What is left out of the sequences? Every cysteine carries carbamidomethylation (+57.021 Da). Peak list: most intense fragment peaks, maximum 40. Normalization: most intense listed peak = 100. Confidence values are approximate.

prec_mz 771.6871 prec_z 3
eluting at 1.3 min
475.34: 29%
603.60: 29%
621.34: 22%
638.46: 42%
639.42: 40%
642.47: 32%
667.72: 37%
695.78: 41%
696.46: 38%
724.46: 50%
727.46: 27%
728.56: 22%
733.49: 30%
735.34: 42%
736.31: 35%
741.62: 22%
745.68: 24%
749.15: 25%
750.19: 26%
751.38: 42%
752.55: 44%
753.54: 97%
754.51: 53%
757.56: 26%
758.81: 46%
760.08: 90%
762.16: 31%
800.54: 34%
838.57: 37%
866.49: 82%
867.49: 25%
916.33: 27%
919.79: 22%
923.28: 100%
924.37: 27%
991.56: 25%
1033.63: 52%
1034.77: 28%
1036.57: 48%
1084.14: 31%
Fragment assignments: [(475.34, "y4"), (638.46, "y5 +Y"), (751.38, "y6 +I"), (866.49, "y7 +D"), (1036.57, "y9 +GI"), (695.78, "y13²⁺"), (923.28, "b7"), (603.60, "b10²⁺ +PGE"), (667.72, "b12²⁺ +AG"), (724.46, "b13²⁺ +I"), (838.57, "b15²⁺ +DI"), (919.79, "b16²⁺ +Y"), (1033.63, "b18²⁺ +NL"), (1084.14, "b19²⁺ +T"), (621.34, "y5-NH3"), (867.49, "y7 iso1"), (924.37, "b7 iso1")]
Best candidate: (+26)-VNEDEM(ox)YPGEAGIDIYNLTK
Confidence: very weak, 30%

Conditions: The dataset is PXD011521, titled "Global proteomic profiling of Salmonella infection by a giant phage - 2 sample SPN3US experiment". The digesting enzyme was trypsin. Acquisition was done on LTQ Orbitrap Velos. Fragment m/z values are accurate only to about 0.5.